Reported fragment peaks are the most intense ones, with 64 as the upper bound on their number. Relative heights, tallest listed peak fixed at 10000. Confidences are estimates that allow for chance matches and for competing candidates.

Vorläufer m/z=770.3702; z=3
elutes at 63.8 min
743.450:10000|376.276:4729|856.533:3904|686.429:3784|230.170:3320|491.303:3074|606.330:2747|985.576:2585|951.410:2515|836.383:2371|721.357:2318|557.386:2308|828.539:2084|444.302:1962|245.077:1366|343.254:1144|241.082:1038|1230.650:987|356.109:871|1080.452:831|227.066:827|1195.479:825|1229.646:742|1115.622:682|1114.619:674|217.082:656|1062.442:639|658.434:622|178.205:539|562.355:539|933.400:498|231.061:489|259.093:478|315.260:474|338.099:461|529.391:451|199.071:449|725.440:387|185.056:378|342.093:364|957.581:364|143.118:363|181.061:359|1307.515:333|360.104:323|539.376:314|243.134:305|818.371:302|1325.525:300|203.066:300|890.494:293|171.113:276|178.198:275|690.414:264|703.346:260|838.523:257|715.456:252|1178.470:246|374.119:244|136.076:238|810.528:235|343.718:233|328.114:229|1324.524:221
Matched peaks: 376.276 (y1+), 491.303 (y2+), 606.330 (y3+), 721.357 (y4+), 836.383 (y5+), 951.410 (y6+), 1080.452 (y7+), 1195.479 (y8+), 1324.524 (y9+), 933.400 (y14++), 343.254 (b1+), 444.302 (b2+), 557.386 (b3+), 686.429 (b4+), 743.450 (b5+), 856.533 (b6+), 985.576 (b7+), 1114.619 (b8+), 1229.646 (b9+), 703.346 (y4-H2O+), 818.371 (y5-H2O+), 1062.442 (y7-H2O+), 539.376 (b3-H2O+), 725.440 (b5-H2O+), 838.523 (b6-H2O+), 315.260 (a1+), 529.391 (a3+), 658.434 (a4+), 715.456 (a5+), 828.539 (a6+), 957.581 (a7+), 143.118 (GL-CO internal), 171.113 (GL internal), 203.066 (DD-CO internal), 217.082 (ED-CO internal), 227.066 (ED-H2O internal), 231.061 (DD internal), 241.082 (EE-H2O internal), 243.134 (LE internal), 245.077 (ED internal), 259.093 (EE internal), 342.093 (DED-H2O internal), 356.109 (EED-H2O internal), 360.104 (DED internal), 374.119 (EED internal), 230.170 (intact tag), 1115.622 (b8+ isotope), 1230.650 (b9+ isotope), 1325.525 (y9+ isotope)
Best hit: (+229.16)-LTLEGLEEDEDDDDDK(+229.16), probability 0.99
Mods: a TMT 6/10/11-plex tag on the N-terminus and a TMT 6/10/11-plex tag on K16
Elemental formula: C90[13C]8H155N19[15N]2O42
Calculated mass: 2308.0848 Da
Mass error: +1.7 ppm
Matched intensity: 93%
Cleavages seen: 15 of 15
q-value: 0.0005
Protein match: Glycerophosphocholine phosphodiesterase GPCPD1 (Gpcpd1, Q8C0L9)
Residues: 161-176
Organism: Mus musculus
Neutral mass: 2308.089 Da

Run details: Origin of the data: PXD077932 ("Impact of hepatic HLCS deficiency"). Derived from Mus musculus. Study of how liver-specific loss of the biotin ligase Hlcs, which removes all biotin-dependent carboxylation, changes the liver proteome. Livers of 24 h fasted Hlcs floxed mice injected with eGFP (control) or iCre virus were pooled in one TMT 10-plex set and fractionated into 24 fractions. Recorded for this sample: run type: fraction series; material: liver; genotype: Hlcs floxed; time: 24 h fasted; tmt mix: eGFP-injected control and iCre-injected Hlcs liver knockout; fraction: 22. Digestion enzyme: trypsin. The instrument in this experiment was Orbitrap Fusion Lumos; ions were fragmented by HCD.